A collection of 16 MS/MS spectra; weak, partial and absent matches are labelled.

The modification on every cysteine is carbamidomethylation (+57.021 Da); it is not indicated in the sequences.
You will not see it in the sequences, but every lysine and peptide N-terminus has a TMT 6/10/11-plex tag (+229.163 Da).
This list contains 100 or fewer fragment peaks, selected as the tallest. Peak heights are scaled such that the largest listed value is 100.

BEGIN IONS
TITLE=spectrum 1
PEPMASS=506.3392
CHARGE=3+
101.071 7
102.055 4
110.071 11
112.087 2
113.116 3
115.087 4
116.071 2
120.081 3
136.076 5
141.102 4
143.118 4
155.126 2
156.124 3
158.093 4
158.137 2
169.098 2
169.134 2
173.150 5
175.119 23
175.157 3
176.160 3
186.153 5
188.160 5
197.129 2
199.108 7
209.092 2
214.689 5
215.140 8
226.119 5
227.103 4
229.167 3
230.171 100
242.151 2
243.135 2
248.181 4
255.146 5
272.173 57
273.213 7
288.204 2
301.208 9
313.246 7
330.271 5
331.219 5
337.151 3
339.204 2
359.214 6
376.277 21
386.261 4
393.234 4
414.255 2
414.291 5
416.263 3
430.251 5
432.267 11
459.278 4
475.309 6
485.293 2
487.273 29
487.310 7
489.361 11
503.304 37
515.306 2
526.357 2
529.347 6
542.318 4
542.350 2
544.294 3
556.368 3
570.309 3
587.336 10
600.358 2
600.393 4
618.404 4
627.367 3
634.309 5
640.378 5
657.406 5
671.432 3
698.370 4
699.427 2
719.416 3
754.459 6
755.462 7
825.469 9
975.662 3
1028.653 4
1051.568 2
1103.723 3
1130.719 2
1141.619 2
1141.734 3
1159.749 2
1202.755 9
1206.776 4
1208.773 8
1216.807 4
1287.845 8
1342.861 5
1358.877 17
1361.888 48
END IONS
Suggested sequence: AIQKELK (45%) or ALQKELK (45%)
Neutral mass: 1515.996 Da
Peaks accounted for (first sequence): 101.071 [immonium Q] | 102.055 [immonium E] | 230.171 [cleaved tag] | 273.213 [a1] | 301.208 [b1] | 376.277 [y1] | 414.291 [b2] | 489.361 [y2] | 542.350 [b3] | 600.393 [y3-H2O] | 618.404 [y3] | 975.662 [y4] | 1028.653 [b5] | 1103.723 [y5] | 1141.734 [b6] | 1216.807 [y6]

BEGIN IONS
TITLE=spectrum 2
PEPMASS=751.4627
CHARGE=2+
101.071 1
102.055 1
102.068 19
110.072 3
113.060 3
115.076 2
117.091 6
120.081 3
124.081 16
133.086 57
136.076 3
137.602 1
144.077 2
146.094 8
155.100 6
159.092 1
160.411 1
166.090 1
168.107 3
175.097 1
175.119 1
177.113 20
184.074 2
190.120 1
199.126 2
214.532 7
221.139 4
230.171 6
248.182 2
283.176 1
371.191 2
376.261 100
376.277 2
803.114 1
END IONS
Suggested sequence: no reliable match
Neutral mass: 1500.911 Da

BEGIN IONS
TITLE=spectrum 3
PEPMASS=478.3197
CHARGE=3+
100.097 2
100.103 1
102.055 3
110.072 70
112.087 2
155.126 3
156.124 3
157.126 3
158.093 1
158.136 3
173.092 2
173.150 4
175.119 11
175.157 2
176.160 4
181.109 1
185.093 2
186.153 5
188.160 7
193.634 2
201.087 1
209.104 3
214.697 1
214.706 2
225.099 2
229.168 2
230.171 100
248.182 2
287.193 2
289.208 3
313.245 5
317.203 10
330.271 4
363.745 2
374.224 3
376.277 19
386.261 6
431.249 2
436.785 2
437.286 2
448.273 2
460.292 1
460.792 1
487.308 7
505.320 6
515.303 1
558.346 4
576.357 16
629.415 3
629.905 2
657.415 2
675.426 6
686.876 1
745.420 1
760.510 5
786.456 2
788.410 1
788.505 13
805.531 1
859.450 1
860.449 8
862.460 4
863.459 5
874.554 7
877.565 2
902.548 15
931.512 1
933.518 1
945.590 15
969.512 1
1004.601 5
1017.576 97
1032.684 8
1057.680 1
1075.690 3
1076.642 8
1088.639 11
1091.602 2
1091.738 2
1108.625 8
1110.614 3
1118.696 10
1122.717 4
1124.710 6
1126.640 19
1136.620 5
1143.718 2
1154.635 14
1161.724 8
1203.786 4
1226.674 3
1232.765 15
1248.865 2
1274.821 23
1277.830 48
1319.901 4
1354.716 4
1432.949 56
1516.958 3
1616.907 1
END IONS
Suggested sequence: none found
Neutral mass: 1431.937 Da

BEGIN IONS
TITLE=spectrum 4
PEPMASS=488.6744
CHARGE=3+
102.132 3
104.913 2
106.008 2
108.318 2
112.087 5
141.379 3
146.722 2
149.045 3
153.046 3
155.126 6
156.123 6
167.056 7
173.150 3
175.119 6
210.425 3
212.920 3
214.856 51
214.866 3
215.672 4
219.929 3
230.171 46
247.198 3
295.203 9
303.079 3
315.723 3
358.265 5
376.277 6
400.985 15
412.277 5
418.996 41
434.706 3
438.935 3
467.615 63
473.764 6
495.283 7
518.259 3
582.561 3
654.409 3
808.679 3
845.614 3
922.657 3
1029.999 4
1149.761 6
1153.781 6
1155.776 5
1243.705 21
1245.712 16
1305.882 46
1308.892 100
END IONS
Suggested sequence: not identified
Neutral mass: 1463.001 Da

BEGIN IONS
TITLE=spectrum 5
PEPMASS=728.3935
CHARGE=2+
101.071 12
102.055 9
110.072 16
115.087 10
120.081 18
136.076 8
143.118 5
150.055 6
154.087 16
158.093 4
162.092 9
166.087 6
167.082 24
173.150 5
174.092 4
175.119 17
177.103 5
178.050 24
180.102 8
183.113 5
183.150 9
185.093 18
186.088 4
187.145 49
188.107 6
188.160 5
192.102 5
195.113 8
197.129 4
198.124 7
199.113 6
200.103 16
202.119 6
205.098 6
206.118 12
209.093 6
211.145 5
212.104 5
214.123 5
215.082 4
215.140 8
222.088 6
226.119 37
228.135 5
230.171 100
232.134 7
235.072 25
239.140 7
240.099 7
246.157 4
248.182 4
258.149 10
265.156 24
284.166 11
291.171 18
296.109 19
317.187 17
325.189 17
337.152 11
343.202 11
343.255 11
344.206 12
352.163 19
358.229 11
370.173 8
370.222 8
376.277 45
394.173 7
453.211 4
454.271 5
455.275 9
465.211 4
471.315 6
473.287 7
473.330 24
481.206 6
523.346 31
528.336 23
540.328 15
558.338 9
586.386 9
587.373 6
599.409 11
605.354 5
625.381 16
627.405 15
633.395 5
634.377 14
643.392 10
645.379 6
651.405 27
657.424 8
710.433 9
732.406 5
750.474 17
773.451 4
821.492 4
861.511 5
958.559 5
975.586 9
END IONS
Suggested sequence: unknown
Neutral mass: 1454.772 Da

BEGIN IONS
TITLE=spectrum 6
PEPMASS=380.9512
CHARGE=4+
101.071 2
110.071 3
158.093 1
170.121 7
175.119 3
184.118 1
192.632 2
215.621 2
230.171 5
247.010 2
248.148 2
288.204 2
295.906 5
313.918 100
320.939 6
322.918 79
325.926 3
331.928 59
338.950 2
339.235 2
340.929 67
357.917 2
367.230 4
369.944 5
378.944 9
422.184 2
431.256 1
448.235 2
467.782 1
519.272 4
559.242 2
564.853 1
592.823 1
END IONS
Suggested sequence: CGKGTHCSR (80%) or other (20%)
Neutral mass: 1519.776 Da
Peaks accounted for: 110.071 [immonium H] | 158.093 [y1-NH3] | 175.119 [y1] | 230.171 [cleaved tag] | 422.184 [y3] | 431.256 [b4 2+] | 559.242 [y4]

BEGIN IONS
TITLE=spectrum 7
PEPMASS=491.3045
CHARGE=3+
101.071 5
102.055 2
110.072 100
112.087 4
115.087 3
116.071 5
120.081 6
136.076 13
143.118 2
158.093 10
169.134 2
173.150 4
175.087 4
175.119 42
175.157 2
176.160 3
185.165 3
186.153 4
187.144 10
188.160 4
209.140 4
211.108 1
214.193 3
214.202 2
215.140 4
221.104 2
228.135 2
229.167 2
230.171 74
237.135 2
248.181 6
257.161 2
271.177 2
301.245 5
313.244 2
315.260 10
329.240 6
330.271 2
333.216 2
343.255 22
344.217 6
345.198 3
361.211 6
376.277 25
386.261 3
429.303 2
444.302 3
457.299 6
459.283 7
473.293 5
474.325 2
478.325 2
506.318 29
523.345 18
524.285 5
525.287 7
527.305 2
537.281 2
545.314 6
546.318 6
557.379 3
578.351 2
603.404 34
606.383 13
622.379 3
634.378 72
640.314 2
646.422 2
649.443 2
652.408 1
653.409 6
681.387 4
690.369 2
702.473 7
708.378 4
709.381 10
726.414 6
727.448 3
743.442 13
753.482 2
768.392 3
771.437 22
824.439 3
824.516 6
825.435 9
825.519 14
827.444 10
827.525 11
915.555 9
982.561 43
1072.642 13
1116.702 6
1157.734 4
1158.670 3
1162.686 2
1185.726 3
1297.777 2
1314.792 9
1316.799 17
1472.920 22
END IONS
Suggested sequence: none found
Neutral mass: 1470.892 Da

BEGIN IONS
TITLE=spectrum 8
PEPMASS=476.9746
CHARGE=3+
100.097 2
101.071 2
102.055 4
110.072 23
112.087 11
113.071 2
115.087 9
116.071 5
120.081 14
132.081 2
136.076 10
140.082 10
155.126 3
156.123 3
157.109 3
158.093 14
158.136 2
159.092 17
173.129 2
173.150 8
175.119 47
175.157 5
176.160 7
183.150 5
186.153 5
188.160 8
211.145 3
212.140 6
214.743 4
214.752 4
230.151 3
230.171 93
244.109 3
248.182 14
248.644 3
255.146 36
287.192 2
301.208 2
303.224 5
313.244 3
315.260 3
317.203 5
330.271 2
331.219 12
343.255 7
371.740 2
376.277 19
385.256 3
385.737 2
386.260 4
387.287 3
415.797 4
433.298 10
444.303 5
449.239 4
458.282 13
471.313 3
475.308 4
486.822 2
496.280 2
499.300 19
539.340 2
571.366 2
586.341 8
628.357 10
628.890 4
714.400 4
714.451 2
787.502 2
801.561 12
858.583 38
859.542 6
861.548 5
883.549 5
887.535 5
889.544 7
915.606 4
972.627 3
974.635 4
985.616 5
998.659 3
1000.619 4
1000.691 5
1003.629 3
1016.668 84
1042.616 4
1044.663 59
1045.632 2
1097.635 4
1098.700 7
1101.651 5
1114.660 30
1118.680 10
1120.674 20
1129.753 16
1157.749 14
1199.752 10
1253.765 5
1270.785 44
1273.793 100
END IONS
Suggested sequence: TLKGWIPR (95%)
Elemental formula: C62[13C]8H115N15[15N]2O14 | Precursor mass error: +0.1 ppm | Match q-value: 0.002 | Neutral mass: 1427.902 Da
Peaks accounted for: 112.087 [immonium R-NH3] | 157.109 [y1-H2O] | 158.093 [y1-NH3] | 159.092 [immonium W] | 175.119 [y1] | 230.171 [cleaved tag] | 255.146 [y2-NH3] | 303.224 [a1] | 331.219 [b1] | 385.256 [y3] | 444.303 [b2] | 628.357 [y5] | 714.451 [int(LKGW)] | 801.561 [b3] | 858.583 [b4] | 985.616 [y6] | 1016.668 [a5] | 1044.663 [b5] | 1098.700 [y7] | 1129.753 [a6] | 1157.749 [b6]

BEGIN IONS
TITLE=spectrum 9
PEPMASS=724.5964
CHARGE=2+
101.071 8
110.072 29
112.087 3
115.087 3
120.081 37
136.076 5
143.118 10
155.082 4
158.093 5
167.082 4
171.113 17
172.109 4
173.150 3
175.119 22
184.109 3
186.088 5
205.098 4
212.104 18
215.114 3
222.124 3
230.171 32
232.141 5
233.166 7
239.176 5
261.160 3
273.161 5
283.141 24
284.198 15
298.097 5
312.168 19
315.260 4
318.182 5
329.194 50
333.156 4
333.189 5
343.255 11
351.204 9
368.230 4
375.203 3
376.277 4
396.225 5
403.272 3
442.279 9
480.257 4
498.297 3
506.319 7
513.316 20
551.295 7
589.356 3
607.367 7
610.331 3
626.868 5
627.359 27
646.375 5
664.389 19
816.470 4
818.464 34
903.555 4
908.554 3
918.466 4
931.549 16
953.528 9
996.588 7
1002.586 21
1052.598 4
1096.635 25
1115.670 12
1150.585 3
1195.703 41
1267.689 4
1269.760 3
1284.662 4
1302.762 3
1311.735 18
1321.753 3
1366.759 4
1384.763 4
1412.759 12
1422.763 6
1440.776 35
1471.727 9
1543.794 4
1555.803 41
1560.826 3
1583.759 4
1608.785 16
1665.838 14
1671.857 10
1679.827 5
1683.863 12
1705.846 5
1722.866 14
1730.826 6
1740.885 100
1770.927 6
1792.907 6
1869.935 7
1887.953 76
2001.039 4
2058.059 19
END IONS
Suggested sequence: no reliable match
Neutral mass: 1447.178 Da

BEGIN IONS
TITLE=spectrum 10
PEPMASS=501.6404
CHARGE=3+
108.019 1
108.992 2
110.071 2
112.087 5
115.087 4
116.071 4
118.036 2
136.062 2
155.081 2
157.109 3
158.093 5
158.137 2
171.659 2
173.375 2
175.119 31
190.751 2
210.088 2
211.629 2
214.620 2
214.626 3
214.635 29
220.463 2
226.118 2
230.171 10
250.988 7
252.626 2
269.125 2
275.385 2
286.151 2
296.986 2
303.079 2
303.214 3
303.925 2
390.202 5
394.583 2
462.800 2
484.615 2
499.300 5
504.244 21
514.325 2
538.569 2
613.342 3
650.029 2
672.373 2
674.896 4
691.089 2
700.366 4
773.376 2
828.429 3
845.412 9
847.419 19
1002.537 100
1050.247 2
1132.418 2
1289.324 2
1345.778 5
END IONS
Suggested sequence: unknown
Neutral mass: 1501.899 Da

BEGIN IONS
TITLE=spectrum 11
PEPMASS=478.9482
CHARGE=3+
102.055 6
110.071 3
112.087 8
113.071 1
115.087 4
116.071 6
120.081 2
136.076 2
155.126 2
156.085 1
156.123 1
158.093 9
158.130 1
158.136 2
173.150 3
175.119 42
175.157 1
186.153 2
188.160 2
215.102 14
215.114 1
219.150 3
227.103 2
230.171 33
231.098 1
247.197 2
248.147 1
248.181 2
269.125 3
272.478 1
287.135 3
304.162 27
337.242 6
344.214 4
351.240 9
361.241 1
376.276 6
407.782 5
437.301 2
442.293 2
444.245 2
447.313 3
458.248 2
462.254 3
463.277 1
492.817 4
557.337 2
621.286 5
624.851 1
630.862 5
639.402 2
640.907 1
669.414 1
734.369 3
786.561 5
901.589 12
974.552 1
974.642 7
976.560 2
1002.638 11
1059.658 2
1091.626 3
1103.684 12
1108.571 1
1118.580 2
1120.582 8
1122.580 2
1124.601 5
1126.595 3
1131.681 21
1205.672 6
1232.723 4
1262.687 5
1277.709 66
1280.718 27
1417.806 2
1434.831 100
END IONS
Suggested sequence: NKLSTEER (95%)
Elemental formula: C55[13C]8H109N15[15N]2O20 | Precursor mass error: -1.1 ppm | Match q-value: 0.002 | Neutral mass: 1433.823 Da
Peaks accounted for: 102.055 [immonium E] | 112.087 [immonium R-NH3] | 158.093 [y1-NH3] | 175.119 [y1] | 230.171 [cleaved tag] | 287.135 [y2-NH3] | 304.162 [y2] | 344.214 [b1] | 351.240 [b2 2+] | 407.782 [b3 2+] | 442.293 [b4-H2O 2+] | 492.817 [b5-H2O 2+] | 557.337 [b6-H2O 2+] | 621.286 [y5] | 630.862 [b7 2+] | 734.369 [y6] | 786.561 [a3] | 901.589 [b4] | 974.642 [a5] | 1002.638 [b5] | 1091.626 [y7] | 1103.684 [a6] | 1131.681 [b6] | 1434.831 [precursor]

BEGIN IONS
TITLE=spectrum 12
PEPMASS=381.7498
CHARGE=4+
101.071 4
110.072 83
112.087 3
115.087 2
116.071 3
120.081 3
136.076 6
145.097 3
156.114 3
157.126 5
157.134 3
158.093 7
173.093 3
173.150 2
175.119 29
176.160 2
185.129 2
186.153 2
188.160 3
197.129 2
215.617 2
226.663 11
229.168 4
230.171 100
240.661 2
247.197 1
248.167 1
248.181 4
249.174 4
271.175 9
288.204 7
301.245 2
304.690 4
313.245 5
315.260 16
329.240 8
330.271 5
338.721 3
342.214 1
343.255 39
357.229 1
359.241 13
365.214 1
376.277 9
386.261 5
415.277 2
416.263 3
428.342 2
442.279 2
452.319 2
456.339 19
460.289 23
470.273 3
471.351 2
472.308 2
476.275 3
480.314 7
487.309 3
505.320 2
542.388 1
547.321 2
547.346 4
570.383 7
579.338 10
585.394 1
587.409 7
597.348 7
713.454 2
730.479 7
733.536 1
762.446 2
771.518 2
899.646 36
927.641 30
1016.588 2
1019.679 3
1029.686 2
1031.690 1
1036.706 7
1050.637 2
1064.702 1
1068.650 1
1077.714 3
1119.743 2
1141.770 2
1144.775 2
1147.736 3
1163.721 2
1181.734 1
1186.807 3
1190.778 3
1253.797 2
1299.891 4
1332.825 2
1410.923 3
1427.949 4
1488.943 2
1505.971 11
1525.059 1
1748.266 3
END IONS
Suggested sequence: LLNKHTALR (99%)
Elemental formula: C63[13C]8H124N18[15N]2O16 | Precursor mass error: -0.8 ppm | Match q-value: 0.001 | Neutral mass: 1522.970 Da
Peaks accounted for: 110.072 [immonium H] | 112.087 [immonium R-NH3] | 145.097 [int(TA-CO)] | 157.134 [int(AL-CO)] | 158.093 [y1-NH3] | 173.093 [int(TA)] | 175.119 [y1] | 185.129 [int(AL)] | 230.171 [cleaved tag] | 271.175 [y2-NH3] | 288.204 [y2] | 315.260 [a1] | 342.214 [y3-NH3] | 343.255 [b1] | 359.241 [y3] | 428.342 [a2] | 442.279 [y4-H2O] | 456.339 [b2] | 460.289 [y4] | 472.308 [int(NK)] | 542.388 [a3] | 570.383 [b3] | 579.338 [y5-H2O] | 585.394 [int(LNK)] | 597.348 [y5] | 899.646 [a4] | 927.641 [b4] | 1036.706 [a5] | 1050.637 [y7-H2O] | 1064.702 [b5] | 1068.650 [y7] | 1147.736 [b6-H2O] | 1163.721 [y8-H2O] | 1181.734 [y8]

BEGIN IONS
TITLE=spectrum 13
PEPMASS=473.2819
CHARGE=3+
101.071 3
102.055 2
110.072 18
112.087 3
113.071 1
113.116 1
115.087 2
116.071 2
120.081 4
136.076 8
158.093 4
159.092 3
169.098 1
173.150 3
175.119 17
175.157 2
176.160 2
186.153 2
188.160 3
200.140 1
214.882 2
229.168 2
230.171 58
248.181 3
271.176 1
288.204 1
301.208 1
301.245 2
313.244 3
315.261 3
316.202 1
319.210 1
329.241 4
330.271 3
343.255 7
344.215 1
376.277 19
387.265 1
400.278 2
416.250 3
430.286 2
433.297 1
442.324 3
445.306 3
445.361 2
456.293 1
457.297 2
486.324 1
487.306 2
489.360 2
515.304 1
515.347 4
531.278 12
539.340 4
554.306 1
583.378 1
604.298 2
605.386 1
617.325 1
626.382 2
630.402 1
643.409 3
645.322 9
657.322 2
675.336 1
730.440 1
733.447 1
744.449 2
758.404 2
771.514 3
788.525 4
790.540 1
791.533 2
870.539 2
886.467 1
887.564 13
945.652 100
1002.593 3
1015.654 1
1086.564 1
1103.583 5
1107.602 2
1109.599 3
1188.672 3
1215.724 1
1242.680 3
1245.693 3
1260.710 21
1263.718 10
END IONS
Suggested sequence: WDNLQKR (95%)
Elemental formula: C58[13C]8H106N16[15N]2O16 | Precursor mass error: -0.3 ppm | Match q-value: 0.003 | Neutral mass: 1416.824 Da
Peaks accounted for: 101.071 [immonium Q] | 112.087 [immonium R-NH3] | 158.093 [y1-NH3] | 159.092 [immonium W] | 175.119 [y1] | 230.171 [cleaved tag] | 387.265 [y4 2+] | 416.250 [b1] | 515.347 [y2-NH3] | 531.278 [b2] | 617.325 [a3] | 643.409 [y3-NH3] | 645.322 [b3] | 758.404 [b4] | 870.539 [y5-NH3] | 886.467 [b5] | 887.564 [y5] | 1002.593 [y6]

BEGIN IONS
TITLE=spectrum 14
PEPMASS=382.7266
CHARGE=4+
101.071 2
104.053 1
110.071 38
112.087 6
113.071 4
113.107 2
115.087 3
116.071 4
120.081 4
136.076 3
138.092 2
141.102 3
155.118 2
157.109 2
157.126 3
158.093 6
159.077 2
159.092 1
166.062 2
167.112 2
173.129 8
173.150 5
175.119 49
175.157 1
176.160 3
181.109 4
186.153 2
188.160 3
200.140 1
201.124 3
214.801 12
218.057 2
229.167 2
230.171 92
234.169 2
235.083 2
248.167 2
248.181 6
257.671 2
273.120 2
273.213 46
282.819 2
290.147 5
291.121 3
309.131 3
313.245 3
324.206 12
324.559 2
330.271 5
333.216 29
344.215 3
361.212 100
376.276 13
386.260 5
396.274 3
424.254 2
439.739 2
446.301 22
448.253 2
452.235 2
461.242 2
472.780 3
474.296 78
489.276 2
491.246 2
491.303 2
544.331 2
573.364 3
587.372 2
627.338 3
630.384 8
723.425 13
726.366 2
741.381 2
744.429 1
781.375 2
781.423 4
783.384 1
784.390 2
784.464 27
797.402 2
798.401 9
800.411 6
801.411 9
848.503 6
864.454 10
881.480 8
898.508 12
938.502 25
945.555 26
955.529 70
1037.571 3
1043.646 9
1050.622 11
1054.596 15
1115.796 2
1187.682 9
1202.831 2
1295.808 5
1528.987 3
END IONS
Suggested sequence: MIVGNHKDR (99%)
Elemental formula: C60[13C]8H116N18[15N]2O17S | Precursor mass error: +1.0 ppm | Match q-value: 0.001 | Neutral mass: 1526.877 Da
Peaks accounted for: 104.053 [immonium M] | 110.071 [immonium H] | 112.087 [immonium R-NH3] | 157.109 [y1-H2O] | 158.093 [y1-NH3] | 175.119 [y1] | 230.171 [cleaved tag] | 273.120 [y2-NH3] | 290.147 [y2] | 309.131 [int(GNH)] | 324.206 [y3 2+] | 333.216 [a1] | 361.212 [b1] | 446.301 [a2] | 474.296 [b2] | 573.364 [b3] | 630.384 [b4] | 744.429 [b5] | 784.464 [y4] | 864.454 [b6-NH3] | 881.480 [b6] | 898.508 [y5] | 938.502 [y6-NH3] | 955.529 [y6] | 1037.571 [y7-NH3] | 1054.596 [y7]

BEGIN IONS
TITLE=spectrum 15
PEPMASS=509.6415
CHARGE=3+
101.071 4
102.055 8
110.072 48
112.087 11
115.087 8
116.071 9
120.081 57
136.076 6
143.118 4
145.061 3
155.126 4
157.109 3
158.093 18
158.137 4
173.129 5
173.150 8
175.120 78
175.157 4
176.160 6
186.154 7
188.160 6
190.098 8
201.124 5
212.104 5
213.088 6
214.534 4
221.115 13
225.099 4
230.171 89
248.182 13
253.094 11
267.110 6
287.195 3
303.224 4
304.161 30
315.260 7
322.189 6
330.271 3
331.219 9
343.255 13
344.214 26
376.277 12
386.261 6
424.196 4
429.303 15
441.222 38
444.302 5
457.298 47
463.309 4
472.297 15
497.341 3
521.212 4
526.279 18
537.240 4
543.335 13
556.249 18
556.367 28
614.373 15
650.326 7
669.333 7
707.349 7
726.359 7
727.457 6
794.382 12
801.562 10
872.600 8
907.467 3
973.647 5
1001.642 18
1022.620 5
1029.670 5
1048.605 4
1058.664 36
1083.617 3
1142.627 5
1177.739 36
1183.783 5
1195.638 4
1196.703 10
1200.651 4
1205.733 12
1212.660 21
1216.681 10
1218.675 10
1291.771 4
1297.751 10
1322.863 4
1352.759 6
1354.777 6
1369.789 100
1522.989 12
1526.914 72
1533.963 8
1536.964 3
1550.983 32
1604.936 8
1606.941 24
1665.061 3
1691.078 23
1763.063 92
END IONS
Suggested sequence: TLKAEGFFR (98%)
Elemental formula: C66[13C]8H117N15[15N]2O17 | Precursor mass error: +0.3 ppm | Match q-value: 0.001 | Neutral mass: 1525.903 Da
Peaks accounted for: 102.055 [immonium E] | 112.087 [immonium R-NH3] | 120.081 [immonium F] | 157.109 [y1-H2O] | 158.093 [y1-NH3] | 175.120 [y1] | 230.171 [cleaved tag] | 303.224 [a1] | 322.189 [y2] | 331.219 [b1] | 444.302 [b2] | 526.279 [y4] | 726.359 [y6] | 801.562 [b3] | 872.600 [b4] | 973.647 [a5] | 1001.642 [b5] | 1058.664 [b6] | 1083.617 [y7] | 1177.739 [a7] | 1196.703 [y8] | 1205.733 [b7] | 1526.914 [precursor]

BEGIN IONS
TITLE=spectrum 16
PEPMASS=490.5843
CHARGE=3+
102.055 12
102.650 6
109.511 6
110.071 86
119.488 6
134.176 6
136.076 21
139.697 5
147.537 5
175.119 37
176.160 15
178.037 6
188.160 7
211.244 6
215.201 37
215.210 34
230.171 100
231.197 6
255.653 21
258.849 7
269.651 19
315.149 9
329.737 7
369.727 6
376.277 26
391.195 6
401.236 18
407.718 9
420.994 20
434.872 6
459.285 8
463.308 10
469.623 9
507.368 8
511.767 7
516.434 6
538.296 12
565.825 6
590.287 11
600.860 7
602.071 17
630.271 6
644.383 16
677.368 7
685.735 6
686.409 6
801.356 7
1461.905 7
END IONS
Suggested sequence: no reliable match
Neutral mass: 1468.731 Da

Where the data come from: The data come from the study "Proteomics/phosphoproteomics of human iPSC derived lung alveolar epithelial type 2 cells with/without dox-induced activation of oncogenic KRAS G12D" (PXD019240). Species of origin: Homo sapiens. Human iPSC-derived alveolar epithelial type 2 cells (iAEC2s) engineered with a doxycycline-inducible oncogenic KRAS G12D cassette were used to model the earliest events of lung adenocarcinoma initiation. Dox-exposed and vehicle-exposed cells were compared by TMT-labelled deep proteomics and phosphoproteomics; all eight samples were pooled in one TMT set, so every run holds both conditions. Proteolytic enzyme: trypsin. Data acquired on Q Exactive HF-X. Fragment peaks have been charge-reduced to 1+ wherever their charge could be determined.